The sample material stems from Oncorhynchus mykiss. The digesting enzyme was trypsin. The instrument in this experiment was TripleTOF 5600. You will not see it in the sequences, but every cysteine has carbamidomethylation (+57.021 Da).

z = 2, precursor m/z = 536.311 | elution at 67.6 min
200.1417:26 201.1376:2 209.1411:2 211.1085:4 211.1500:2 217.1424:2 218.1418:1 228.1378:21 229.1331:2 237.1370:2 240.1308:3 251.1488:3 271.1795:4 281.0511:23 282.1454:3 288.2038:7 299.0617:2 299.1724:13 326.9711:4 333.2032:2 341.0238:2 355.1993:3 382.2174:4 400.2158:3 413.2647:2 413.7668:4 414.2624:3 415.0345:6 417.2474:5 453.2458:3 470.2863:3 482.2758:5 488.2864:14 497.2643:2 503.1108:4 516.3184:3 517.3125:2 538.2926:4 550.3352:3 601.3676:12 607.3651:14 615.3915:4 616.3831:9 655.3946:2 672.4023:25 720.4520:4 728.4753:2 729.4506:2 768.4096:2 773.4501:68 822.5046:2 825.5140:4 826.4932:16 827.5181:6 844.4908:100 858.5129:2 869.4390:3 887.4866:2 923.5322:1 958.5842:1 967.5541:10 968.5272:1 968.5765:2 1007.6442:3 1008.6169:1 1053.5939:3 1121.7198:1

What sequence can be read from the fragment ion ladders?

With m/z 536.311 and charge 2+, the precursor has a neutral mass of 1070.607 Da.

Reading the y ions from the C-terminus, with water plus a proton (19.018) as the start:
y2 288.2038: +269.1860 = a gap that could be L/I + R
y3 417.2474: +129.0436 = E
y4 488.2864: +71.0390 = A
y5 601.3676: +113.0812 = L/I
y6 672.4023: +71.0347 = A
y7 773.4501: +101.0478 = T
y8 844.4908: +71.0407 = A
From the last y ion to the whole peptide (MH+): 227.12 = a gap that could be A + R, or L/I + N, or Q + V

Beginning at a proton (1.007), read the b ions from the N-terminus:
b2 228.1378: +227.1305 = a gap that could be A + R, or L/I + N, or Q + V
b3 299.1724: +71.0346 = A
b4 400.2158: +101.0434 = T

That gives <227.1305>ATALAE<269.1860>; these steps do not settle the rest. Read L as L or I.

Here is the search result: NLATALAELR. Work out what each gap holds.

227.1305: NL, 227.127 by calculation
269.1860: LR, 269.185 by calculation
Whole peptide: calculated 1070.608 Da, measured 1070.607.

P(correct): 0.99
Identified fragments: 200.14 a2, 211.11 b2-NH3, 228.14 b2, 271.18 a3, 282.15 b3-NH3, 288.20 y2, 299.17 b3, 400.22 b4, 417.25 y3, 453.25 b5-H2O, 470.29 y9-H2O²⁺, 488.29 y4, 601.37 y5, 672.40 y6, 773.45 y7, 826.49 y8-H2O, 844.49 y8